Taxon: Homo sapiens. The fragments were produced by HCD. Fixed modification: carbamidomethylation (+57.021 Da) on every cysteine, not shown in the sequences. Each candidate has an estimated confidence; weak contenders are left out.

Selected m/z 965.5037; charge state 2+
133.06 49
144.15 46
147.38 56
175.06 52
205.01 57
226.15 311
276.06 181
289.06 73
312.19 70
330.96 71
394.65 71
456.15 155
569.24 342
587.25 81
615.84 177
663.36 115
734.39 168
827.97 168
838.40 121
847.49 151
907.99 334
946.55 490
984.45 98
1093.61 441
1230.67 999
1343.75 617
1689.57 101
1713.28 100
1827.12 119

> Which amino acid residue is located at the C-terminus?
Arginine, written R.

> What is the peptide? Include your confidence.
DCPTIIHFVLANINFR 0.99

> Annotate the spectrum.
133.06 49 none
144.15 46 none
147.38 56 none
175.06 52 none
205.01 57 none
226.15 311 none
276.06 181 b2
289.06 73 none
312.19 70 int(PTI)
330.96 71 none
394.65 71 none
456.15 155 b4-H2O
569.24 342 b5-H2O
587.25 81 b5
615.84 177 y10²⁺
663.36 115 y5
734.39 168 y6
827.97 168 y14²⁺
838.40 121 none
847.49 151 y7
907.99 334 y15²⁺
946.55 490 y8
984.45 98 b8
1093.61 441 y9
1230.67 999 y10
1343.75 617 y11
1689.57 101 none
1713.28 100 none
1827.12 119 none

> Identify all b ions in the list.
b2, b5 and b8.

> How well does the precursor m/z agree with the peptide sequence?
By calculation the m/z is 965.5038, which means an error of -0.1 ppm.

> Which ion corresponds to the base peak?
That's y10 at m/z 1230.67, in other words the last 10 residues (HFVLANINFR), charge 1+.